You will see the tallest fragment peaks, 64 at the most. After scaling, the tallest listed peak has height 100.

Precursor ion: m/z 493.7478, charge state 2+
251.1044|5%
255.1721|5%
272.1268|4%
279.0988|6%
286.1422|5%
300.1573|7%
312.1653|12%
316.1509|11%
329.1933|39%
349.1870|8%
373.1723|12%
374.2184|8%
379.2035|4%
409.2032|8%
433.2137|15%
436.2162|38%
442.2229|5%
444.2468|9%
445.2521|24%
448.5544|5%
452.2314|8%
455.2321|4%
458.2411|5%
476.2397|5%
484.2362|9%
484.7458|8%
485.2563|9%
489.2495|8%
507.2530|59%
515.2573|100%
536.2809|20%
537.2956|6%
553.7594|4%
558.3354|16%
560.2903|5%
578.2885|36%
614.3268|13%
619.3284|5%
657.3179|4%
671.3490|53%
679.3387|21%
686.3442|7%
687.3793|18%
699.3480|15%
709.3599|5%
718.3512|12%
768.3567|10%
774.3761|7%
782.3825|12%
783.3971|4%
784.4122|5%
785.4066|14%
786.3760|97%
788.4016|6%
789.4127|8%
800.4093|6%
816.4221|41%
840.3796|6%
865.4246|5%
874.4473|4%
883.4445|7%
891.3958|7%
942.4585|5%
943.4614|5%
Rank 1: SLDGVGEPGR (confidence 0.99)
Modified residues: none; Formula: C40H67N13O16; Theoretical neutral mass: 985.4829 Da; Intensity explained: 39%; Bond coverage: 6 of 9; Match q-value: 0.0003; Protein match: Uncharacterized protein (MXAN_2112, Q1DAI4); Residues: 318-327; Measured neutral mass: 985.481 Da; Residues the ladder does not order: S1-L2, P8-R10
Annotation: 329.19 y3 | 458.24 y4 | 515.26 y5 | 614.33 y6 | 671.35 y7 | 786.38 y8 | 316.15 b3 | 373.17 b4 | 312.17 y3-NH3 | 484.75 precursor-H2O²⁺ | 272.13 int DGV | 286.14 int LDG
Likely also present: VHGLEYTTAASSSR, 3+, precursor 493.58. Ions: 436.22 y4 | 507.25 y5 | 536.28 b5 | 578.29 y6 | 679.34 y7 | 699.35 b6

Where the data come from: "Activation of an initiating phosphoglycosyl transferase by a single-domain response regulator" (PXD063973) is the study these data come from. Organism(s): Myxococcus xanthus DK 1622. Recorded for this sample: strain: DK1622 background; material: cells. The protease used was trypsin. How were the spectra acquired? On Orbitrap Exploris 480, using HCD.